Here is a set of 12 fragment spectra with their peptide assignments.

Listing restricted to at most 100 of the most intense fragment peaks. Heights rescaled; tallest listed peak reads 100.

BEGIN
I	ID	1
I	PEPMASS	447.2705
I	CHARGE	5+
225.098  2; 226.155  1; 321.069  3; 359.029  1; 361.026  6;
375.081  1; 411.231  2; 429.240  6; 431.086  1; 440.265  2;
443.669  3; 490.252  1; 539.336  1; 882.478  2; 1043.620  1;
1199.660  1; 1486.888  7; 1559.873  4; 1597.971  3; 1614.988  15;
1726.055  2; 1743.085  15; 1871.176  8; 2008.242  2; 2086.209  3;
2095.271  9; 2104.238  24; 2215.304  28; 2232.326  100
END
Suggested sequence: HSHKKKKIRTSPTFRRPK
Chance of being right: 90%
Bonds covered: 7 of 17
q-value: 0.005
Peak identities: 225.10 [b2]; 226.16 [y2-H2O]; 443.67 [precursor-H2O^5]; 490.25 [b4]; 539.34 [y4-NH3]; 1043.62 [b17++]; 1486.89 [y12]; 1597.97 [y13-NH3]; 1614.99 [y13]; 1726.06 [y14-NH3]; 1743.09 [y14]; 1871.18 [y15]; 2008.24 [y16]; 2086.21 [b17]; 2095.27 [y17]; 2232.33 [precursor]

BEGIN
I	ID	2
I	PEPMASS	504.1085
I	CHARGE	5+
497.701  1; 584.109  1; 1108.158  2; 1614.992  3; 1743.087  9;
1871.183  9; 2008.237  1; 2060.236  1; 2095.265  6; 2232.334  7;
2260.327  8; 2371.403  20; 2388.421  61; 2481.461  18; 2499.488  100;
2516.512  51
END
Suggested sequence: KGVHSHKKKKIRTSPTFRRPK
Chance of being right: 90%
Bonds covered: 7 of 20
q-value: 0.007
Peak identities: 1108.16 [y18-NH3++]; 1614.99 [y13]; 1743.09 [y14]; 1871.18 [y15]; 2008.24 [y16]; 2095.27 [y17]; 2232.33 [y18]; 2371.40 [y20-NH3]; 2388.42 [y20]; 2516.51 [precursor]

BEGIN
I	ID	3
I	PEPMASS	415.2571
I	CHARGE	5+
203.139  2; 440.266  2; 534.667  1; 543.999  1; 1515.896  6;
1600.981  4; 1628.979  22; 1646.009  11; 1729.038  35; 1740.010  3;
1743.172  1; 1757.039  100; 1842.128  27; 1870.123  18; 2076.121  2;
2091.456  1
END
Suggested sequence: RDNKKTRIIPRHLQLAI
Chance of being right: 90%
Bonds covered: 4 of 16
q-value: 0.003
Peak identities: 203.14 [y2]; 1515.90 [b12]; 1600.98 [a13]; 1628.98 [b13]; 1729.04 [a14]; 1740.01 [b14-NH3]; 1757.04 [b14]; 1842.13 [a15]; 1870.12 [b15]

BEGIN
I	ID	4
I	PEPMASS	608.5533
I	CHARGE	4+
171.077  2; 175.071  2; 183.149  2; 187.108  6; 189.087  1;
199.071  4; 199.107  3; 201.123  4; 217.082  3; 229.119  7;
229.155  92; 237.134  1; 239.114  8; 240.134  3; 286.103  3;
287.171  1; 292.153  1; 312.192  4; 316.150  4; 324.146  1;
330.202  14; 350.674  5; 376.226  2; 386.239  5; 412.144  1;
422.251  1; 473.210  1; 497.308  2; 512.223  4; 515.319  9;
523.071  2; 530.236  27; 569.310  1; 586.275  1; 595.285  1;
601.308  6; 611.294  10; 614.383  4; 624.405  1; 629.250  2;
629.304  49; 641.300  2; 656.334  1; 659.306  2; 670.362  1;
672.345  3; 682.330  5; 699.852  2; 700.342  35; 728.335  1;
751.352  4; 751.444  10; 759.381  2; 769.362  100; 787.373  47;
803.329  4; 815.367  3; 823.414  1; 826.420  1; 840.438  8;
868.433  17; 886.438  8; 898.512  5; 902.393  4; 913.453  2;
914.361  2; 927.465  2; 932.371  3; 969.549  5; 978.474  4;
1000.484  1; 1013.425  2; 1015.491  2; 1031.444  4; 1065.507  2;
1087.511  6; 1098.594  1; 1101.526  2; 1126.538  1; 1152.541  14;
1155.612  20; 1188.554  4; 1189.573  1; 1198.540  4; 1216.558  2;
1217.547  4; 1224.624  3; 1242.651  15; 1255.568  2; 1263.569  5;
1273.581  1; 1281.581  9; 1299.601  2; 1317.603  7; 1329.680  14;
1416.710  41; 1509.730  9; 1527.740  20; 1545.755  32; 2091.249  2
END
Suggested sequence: HTFSGVASVESSSGEAFHVGKTPI
Chance of being right: 99%
Bonds covered: 19 of 23
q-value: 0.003
Peak identities: 175.07 [int(SS)]; 187.11 [int(SV)]; 189.09 [int(ES-CO)]; 199.07 [int(ES-H2O)]; 199.11 [int(TP)]; 201.12 [int(VE-CO)]; 217.08 [int(ES)]; 229.12 [int(VE)]; 229.16 [y2]; 237.13 [int(HV)]; 239.11 [b2]; 287.17 [int(GKT)]; 312.19 [y3-H2O]; 316.15 [int(SVE)]; 330.20 [y3]; 350.67 [b7++]; 376.23 [y7++]; 386.24 [int(VGKT)]; 422.25 [int(HVGK)]; 473.21 [b4]; 497.31 [y5-H2O]; 512.22 [b5-H2O]; 515.32 [y5]; 530.24 [b5]; 569.31 [y11-H2O++]; 586.28 [b12-H2O++]; 601.31 [a6]; 611.29 [b6-H2O]; 614.38 [y6]; 629.30 [b6]; 656.33 [y13-H2O++]; 672.35 [a7]; 682.33 [b7-H2O]; 699.85 [y14-H2O++]; 700.34 [b7]; 751.44 [y7]; 759.38 [a8]; 769.36 [b8-H2O]; 787.37 [b8]; 868.43 [b9-H2O]; 886.44 [b9]; 898.51 [y8]; 969.55 [y9]; 1015.49 [b10]; 1098.59 [y10]; 1155.61 [y11]; 1242.65 [y12]; 1329.68 [y13]; 1416.71 [y14]; 1527.74 [y15-H2O]; 1545.76 [y15]

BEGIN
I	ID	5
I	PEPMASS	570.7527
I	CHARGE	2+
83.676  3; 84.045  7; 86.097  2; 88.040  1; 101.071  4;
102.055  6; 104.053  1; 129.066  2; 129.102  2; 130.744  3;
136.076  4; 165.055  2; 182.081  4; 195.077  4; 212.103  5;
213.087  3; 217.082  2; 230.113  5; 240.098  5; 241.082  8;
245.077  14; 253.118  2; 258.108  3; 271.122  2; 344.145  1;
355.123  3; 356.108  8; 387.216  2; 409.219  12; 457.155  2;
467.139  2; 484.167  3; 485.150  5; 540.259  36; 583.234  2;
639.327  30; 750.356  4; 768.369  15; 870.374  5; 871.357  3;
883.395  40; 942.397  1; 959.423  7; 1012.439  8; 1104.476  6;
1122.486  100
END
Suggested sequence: QEDEVMRAY
Chance of being right: 99%
Bonds covered: 8 of 8
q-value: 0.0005
Peak identities: 84.05 [immonium E-H2O]; 88.04 [immonium D]; 101.07 [a1]; 102.06 [immonium E]; 104.05 [immonium M]; 136.08 [immonium Y]; 182.08 [y1]; 217.08 [int(ED-CO)]; 230.11 [a2]; 240.10 [b2-H2O]; 241.08 [b2-NH3]; 245.08 [int(ED)]; 253.12 [y2]; 258.11 [b2]; 344.15 [int(DEV)]; 355.12 [b3-H2O]; 356.11 [b3-NH3]; 387.22 [int(VMR)]; 409.22 [y3]; 484.17 [b4-H2O]; 485.15 [b4-NH3]; 540.26 [y4]; 583.23 [b5-H2O]; 639.33 [y5]; 750.36 [y6-H2O]; 768.37 [y6]; 870.37 [b7-H2O]; 871.36 [b7-NH3]; 883.40 [y7]; 942.40 [b8-NH3]; 959.42 [b8]; 1012.44 [y8]

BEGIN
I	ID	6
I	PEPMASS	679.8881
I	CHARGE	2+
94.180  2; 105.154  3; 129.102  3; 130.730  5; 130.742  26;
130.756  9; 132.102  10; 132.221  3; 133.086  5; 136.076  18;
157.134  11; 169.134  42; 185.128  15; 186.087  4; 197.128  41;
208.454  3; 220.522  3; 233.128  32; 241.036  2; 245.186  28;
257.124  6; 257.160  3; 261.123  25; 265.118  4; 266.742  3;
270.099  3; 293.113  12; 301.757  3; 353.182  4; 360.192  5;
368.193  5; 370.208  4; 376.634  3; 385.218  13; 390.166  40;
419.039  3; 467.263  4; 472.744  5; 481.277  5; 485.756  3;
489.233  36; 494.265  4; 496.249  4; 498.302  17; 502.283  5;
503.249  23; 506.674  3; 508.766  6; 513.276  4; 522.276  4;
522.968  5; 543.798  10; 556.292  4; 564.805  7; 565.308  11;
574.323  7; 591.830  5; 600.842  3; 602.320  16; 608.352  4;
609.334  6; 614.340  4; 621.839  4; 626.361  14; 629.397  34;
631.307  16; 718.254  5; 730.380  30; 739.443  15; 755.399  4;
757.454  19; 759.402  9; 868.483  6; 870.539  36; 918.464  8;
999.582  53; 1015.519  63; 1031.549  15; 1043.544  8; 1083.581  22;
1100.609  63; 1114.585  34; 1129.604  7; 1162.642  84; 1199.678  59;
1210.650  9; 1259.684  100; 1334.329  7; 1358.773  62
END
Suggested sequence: VPYEIQKGQALI
Chance of being right: 99%
Bonds covered: 9 of 11
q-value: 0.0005
Peak identities: 132.10 [y1]; 136.08 [immonium Y]; 157.13 [int(AL-CO)]; 169.13 [a2]; 185.13 [int(AL)]; 186.09 [int(GQ)]; 197.13 [b2]; 233.13 [int(PY-CO)]; 245.19 [y2]; 257.12 [int(GQA)]; 257.16 [int(QK)]; 261.12 [int(PY)]; 265.12 [int(YE-CO)]; 293.11 [int(YE)]; 360.19 [b3]; 370.21 [int(GQAL)]; 385.22 [int(KGQA)]; 390.17 [int(PYE)]; 489.23 [b4]; 503.25 [int(PYEI)]; 513.28 [b9-H2O++]; 522.28 [b9++]; 574.32 [a5]; 602.32 [b5]; 614.34 [b11++]; 621.84 [y11-NH3++]; 629.40 [y6]; 631.31 [int(PYEIQ)]; 730.38 [b6]; 757.45 [y7]; 759.40 [int(PYEIQK)]; 870.54 [y8]; 999.58 [y9]; 1043.54 [b9]; 1114.59 [b10]; 1162.64 [y10]; 1210.65 [b11-NH3]; 1259.68 [y11]; 1358.77 [precursor]

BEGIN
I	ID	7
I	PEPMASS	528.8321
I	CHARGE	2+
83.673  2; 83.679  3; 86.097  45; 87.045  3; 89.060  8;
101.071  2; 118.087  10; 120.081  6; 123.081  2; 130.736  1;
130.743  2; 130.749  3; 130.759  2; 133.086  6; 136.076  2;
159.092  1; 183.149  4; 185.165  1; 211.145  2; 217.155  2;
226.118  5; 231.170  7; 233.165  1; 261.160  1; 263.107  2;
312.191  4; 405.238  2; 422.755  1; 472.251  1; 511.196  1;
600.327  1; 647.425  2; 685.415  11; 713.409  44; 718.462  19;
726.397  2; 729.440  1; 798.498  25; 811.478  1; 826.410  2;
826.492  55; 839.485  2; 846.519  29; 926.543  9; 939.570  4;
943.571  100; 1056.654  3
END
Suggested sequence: IPQARFLLV
Chance of being right: 99%
Bonds covered: 7 of 8
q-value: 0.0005
Peak identities: 86.10 [immonium L/I]; 101.07 [immonium Q]; 118.09 [y1]; 120.08 [immonium F]; 183.15 [a2]; 211.15 [b2]; 226.12 [int(PQ)]; 231.17 [y2]; 233.17 [int(FL-CO)]; 261.16 [int(FL)]; 405.24 [b7-NH3++]; 600.33 [int(PQARF)]; 647.43 [y5]; 685.42 [a6]; 713.41 [b6]; 718.46 [y6]; 798.50 [a7]; 826.49 [b7]; 846.52 [y7]; 926.54 [y8-NH3]; 939.57 [b8]; 943.57 [y8]; 1056.65 [precursor]

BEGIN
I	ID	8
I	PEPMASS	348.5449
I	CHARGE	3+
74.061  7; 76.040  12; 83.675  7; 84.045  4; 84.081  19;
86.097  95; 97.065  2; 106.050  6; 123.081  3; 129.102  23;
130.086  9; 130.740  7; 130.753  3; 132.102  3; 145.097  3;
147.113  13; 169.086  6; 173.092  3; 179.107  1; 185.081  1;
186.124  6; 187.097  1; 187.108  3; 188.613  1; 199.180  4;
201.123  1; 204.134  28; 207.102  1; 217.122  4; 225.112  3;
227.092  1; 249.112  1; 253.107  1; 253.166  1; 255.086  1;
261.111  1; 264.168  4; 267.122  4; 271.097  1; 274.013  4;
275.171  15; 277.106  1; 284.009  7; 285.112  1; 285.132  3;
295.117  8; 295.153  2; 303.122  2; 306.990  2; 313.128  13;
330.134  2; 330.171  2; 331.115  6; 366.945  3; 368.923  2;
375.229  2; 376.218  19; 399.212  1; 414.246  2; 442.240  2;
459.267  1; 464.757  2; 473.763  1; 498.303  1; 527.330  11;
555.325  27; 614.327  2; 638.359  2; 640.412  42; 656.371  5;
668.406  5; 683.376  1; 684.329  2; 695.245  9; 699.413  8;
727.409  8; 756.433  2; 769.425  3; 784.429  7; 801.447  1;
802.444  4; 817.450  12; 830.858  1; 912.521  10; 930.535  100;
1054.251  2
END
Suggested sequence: ILRDGITAGK
Chance of being right: 99%
Bonds covered: 8 of 9
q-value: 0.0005
Peak identities: 74.06 [y1++]; 84.08 [immonium K-NH3]; 86.10 [immonium L/I]; 129.10 [y1-H2O]; 130.09 [y1-NH3]; 145.10 [int(TA-CO)]; 147.11 [y1]; 173.09 [int(TA)]; 186.12 [y2-H2O]; 187.11 [y2-NH3]; 188.61 [y4++]; 199.18 [a2]; 204.13 [y2]; 275.17 [y3]; 376.22 [y4]; 442.24 [int(LRDG)]; 498.30 [b4]; 527.33 [a5]; 555.33 [b5]; 640.41 [a6]; 668.41 [b6]; 817.45 [y8]; 912.52 [y9-H2O]; 930.54 [y9]

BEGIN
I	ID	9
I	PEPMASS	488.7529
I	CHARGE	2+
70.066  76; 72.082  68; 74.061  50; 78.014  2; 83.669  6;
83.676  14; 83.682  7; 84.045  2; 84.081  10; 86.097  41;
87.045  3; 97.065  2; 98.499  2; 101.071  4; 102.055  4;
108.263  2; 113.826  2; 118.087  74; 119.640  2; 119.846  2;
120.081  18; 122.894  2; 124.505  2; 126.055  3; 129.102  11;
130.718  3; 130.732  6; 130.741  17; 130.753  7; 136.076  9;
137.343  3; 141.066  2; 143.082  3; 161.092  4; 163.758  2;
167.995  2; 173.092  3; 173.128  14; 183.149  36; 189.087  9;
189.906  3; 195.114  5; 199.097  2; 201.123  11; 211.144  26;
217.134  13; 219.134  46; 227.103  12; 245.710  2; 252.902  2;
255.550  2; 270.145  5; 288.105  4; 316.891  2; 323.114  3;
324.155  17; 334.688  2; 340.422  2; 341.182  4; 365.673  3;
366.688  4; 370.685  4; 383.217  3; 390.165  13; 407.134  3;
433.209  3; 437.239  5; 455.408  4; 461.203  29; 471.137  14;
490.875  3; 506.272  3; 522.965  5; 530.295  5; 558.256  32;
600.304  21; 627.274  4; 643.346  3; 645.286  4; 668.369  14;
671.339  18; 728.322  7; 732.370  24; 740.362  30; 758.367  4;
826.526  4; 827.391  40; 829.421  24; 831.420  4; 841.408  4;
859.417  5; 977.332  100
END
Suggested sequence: LPPEYASTV
Chance of being right: 99%
Bonds covered: 6 of 8
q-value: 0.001
Peak identities: 70.07 [immonium P]; 72.08 [immonium V]; 74.06 [immonium T]; 84.05 [immonium E-H2O]; 86.10 [immonium L/I]; 102.06 [immonium E]; 118.09 [y1]; 136.08 [immonium Y]; 161.09 [int(ST-CO)]; 183.15 [a2]; 189.09 [int(ST)]; 195.11 [int(PP)]; 201.12 [y2-H2O]; 211.14 [b2]; 219.13 [y2]; 227.10 [int(PE)]; 324.16 [int(PPE)]; 390.17 [int(PEY)]; 437.24 [b4]; 461.20 [int(PEYA)]; 558.26 [int(PPEYA)]; 600.30 [b5]; 643.35 [a6]; 645.29 [int(PPEYAS)]; 671.34 [b6]; 740.36 [b7-H2O]; 758.37 [b7]; 831.42 [a8]; 841.41 [b8-H2O]; 859.42 [b8]

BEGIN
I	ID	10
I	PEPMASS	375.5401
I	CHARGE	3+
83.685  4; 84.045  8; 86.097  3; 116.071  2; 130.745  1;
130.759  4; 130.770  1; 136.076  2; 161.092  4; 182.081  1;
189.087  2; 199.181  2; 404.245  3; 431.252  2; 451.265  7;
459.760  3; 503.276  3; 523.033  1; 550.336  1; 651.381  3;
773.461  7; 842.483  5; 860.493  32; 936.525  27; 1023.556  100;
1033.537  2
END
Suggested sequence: TSERTVLRY
Chance of being right: 99%
Bonds covered: 7 of 8
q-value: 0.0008
Peak identities: 84.05 [immonium E-H2O]; 86.10 [immonium L/I]; 136.08 [immonium Y]; 161.09 [a2]; 182.08 [y1]; 189.09 [b2]; 404.25 [y6++]; 451.27 [y3]; 459.76 [y7-H2O++]; 503.28 [y8-H2O++]; 550.34 [y4]; 651.38 [y5]; 936.53 [y7]; 1023.56 [y8]

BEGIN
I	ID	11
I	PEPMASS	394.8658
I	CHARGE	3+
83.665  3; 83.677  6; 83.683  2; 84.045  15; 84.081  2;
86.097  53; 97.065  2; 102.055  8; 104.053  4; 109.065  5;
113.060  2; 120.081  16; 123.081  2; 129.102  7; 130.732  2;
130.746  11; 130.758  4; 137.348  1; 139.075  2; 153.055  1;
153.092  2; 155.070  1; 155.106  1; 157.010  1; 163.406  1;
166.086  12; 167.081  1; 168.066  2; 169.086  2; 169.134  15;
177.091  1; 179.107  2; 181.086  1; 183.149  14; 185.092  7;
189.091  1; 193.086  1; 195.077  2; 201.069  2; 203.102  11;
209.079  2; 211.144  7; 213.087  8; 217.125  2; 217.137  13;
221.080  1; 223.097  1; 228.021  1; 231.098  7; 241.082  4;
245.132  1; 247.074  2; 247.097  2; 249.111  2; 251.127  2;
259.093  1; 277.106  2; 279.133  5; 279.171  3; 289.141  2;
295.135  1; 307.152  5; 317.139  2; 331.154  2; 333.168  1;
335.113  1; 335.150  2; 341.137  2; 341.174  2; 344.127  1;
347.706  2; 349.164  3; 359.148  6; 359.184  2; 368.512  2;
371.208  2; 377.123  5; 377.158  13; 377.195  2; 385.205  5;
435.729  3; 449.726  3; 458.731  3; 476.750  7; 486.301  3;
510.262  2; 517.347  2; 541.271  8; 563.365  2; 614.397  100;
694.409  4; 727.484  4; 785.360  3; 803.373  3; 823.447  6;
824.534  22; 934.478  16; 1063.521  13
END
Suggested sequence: TEEEMRKLF
Chance of being right: 99%
Bonds covered: 7 of 8
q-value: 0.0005
Peak identities: 84.05 [immonium E-H2O]; 84.08 [immonium K-NH3]; 86.10 [immonium L/I]; 102.06 [immonium E]; 104.05 [immonium M]; 120.08 [immonium F]; 166.09 [y1]; 203.10 [a2]; 213.09 [b2-H2O]; 231.10 [b2]; 279.17 [y2]; 347.71 [y5++]; 476.75 [y7++]; 541.27 [y8++]; 563.37 [y4]; 694.41 [y5]; 823.45 [y6]; 934.48 [y7-H2O]; 1063.52 [y8-H2O]

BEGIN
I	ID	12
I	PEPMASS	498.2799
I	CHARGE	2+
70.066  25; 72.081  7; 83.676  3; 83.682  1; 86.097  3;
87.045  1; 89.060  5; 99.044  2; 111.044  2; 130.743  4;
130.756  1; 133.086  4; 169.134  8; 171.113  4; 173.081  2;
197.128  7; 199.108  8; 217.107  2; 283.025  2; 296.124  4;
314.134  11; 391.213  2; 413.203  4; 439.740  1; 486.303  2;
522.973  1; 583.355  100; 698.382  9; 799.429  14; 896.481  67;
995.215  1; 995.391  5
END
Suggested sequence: VPTDPPRTI
Chance of being right: 99%
Bonds covered: 5 of 8
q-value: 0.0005
Peak identities: 70.07 [immonium P]; 72.08 [immonium V]; 86.10 [immonium L/I]; 169.13 [a2]; 171.11 [int(PT-CO)]; 197.13 [b2]; 199.11 [int(PT)]; 296.12 [int(PTD-H2O)]; 314.13 [int(PTD)]; 391.21 [y7-H2O++]; 413.20 [b4]; 439.74 [y8-H2O++]; 486.30 [y4]; 583.36 [y5]; 698.38 [y6]; 799.43 [y7]; 896.48 [y8]

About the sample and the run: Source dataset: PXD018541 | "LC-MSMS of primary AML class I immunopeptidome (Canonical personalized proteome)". Sample species: Homo sapiens. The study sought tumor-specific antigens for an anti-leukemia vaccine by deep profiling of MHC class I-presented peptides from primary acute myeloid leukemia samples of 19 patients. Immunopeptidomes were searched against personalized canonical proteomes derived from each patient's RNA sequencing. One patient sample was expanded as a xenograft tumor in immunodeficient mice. The peptides were measured without protease digestion. Instrument for these spectra: Q Exactive HF.